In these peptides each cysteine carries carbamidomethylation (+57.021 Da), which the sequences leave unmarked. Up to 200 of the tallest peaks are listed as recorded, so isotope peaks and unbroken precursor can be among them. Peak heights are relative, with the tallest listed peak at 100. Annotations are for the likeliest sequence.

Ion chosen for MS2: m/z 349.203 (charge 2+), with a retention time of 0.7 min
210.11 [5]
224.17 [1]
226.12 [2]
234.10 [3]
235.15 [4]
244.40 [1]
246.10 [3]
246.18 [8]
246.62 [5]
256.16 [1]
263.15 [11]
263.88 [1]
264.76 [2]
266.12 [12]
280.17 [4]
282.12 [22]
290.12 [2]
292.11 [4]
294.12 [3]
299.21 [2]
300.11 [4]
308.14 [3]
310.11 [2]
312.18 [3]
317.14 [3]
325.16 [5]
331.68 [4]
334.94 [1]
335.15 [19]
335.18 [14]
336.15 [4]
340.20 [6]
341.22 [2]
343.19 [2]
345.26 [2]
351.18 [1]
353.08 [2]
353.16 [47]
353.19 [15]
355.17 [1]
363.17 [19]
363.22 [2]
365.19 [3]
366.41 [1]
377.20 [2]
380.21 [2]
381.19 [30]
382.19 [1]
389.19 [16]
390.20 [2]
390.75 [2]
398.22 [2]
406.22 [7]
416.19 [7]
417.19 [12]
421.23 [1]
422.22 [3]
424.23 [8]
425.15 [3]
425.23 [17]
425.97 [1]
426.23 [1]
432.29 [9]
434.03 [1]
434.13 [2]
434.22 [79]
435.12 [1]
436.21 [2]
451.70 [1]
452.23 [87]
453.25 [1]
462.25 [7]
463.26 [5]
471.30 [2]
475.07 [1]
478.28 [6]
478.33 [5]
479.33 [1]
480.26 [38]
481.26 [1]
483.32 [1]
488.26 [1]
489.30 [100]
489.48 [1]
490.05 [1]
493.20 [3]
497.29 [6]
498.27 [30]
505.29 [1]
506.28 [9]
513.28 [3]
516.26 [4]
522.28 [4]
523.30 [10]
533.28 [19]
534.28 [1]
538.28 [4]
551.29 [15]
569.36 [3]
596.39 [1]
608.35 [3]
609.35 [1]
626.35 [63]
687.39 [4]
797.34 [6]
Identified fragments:
246.18 y2 +VK
345.26 y3 +V
489.30 y5 +GS
626.35 y6 +H
266.12 b3 +AHG
353.16 b4 +S
452.23 b5 +V
551.29 b6 +V
471.30 y5-18
608.35 y6-18
335.15 b4-18
434.22 b5-18
533.28 b6-18
325.16 a4
424.23 a5
523.30 a6
340.20 precursor-18^2
282.12 internal-HGS
336.15 b4-18 iso1
609.35 y6-18 iso1
Potential peptides: {"AHGSVVK": "95%"}
Modifications: none | Molecular formula: C30H52N10O9 | Matched intensity: 56% | Cleavages seen: 6 of 6 | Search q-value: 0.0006 | Species: Mus musculus | Observed mass: 696.391 Da | Order not fixed by the main ion series: none

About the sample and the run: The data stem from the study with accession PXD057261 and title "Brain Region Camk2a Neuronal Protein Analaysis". Species sampled: Mus musculus. The sample: extract: BONCAT-labelled protein enrichment (DBCO beads). Digestion: trypsin. MS/MS acquired on timsTOF Pro.